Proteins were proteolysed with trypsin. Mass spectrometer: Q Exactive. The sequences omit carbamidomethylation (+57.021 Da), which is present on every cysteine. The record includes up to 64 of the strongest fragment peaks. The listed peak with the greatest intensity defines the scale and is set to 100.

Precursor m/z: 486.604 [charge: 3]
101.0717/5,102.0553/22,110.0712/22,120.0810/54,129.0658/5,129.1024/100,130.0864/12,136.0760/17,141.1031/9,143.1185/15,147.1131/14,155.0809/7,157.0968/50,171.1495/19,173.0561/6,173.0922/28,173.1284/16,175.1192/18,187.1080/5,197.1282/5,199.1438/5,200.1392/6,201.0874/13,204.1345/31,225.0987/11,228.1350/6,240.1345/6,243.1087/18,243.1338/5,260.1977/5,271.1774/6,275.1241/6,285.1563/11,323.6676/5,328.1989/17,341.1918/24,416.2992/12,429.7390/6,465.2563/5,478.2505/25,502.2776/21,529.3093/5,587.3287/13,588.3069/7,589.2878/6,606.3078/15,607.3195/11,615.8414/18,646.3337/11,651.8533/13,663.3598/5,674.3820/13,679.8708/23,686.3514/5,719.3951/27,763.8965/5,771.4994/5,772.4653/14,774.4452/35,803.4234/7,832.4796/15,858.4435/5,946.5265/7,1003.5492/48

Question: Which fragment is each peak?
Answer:
- 147.1131: y1+ +K
- 204.1345: y2+ +G
- 341.1918: y3+ +H
- 478.2505: y4+ +H
- 606.3078: y5+ +Q
- 719.3951: y6+ +I
- 832.4796: y7+ +L
- 946.5265: y8+ +N
- 1003.5492: y9+ +G
- 502.2776: y9++
- 587.3287: y11++ +GI
- 615.8414: y12++ +G
- 679.8708: y14++ +GA
- 157.0968: b2+ +VG
- 228.1350: b3+ +A
- 285.1563: b4+ +G
- 130.0864: y1-NH3+
- 187.1080: y2-NH3+
- 589.2878: y5-NH3+
- 465.2563: y8-NH3++
- 607.3195: y12-NH3++
- 129.1024: a2+
- 200.1392: a3+
- 129.0658: int. GA
- 243.1087: int. GAGG
- 275.1241: int. HH
- 101.0717: Imm-Q
- 110.0712: Imm-H

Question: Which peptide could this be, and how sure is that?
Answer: VGAGGIGNLIQHHGK - high

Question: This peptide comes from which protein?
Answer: Aminoimidazolecarboximide ribonucleotide transformylase (SHCRBa_016_K03_R_240, A0A059Q2X7, Saccharum hybrid), residues 301 to 315.

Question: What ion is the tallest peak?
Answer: m/z 129.1024 = a2+; the first 2 residues (VG), charge 1+, minus CO.